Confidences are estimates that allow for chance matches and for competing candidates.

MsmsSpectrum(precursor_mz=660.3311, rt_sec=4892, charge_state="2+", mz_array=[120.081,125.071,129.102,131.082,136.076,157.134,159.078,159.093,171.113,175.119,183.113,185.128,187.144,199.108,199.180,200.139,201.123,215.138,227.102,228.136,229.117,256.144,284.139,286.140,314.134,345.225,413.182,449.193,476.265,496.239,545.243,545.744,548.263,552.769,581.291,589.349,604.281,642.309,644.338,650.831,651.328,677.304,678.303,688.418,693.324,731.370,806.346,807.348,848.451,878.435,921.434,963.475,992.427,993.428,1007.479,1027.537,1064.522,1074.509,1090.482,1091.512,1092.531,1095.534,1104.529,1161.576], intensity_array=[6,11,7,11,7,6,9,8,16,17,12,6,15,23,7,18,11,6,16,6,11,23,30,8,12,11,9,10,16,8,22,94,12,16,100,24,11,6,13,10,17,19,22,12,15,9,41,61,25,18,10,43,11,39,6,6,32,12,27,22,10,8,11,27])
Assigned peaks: y1 +R (175.119); y3 +GI (345.225); y4 +M (476.265); y5 +I (589.349); y6 +V (688.418); y7 +C(cam) (848.451); y8 +D (963.475); y9 +T (1064.522); y10 +P (1161.576); y10(2+) (581.291); b2 +GT (159.078); a2 (131.082); a3 (228.136); PTD internal (314.134)
Likeliest peptide: GTPTDC(cam)VIMGIR
Posterior probability: 0.90
Other contenders: -
Calculated monoisotopic mass: 1318.6373 Da; Matched intensity: 30%; Bonds covered: 9 of 11; Observed mass: 1318.648 Da; Order taken from the database: G1-T2, G10-I11
Probably co-isolated: LDPWEEVC(cam)NR, 2+, precursor 659.29. Ions: b2 (229.117); y3 (449.193); y4 (548.263); y5 (677.304); y6 (806.346); y7 (992.427)

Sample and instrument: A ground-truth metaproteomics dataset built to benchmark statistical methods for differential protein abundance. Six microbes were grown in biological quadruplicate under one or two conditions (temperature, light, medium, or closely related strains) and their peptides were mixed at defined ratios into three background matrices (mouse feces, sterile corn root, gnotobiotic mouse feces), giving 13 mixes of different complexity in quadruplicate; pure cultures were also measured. Proteins were digested with trypsin. For these measurements the instrument was Orbitrap Exploris 480 and fragmentation was done by HCD.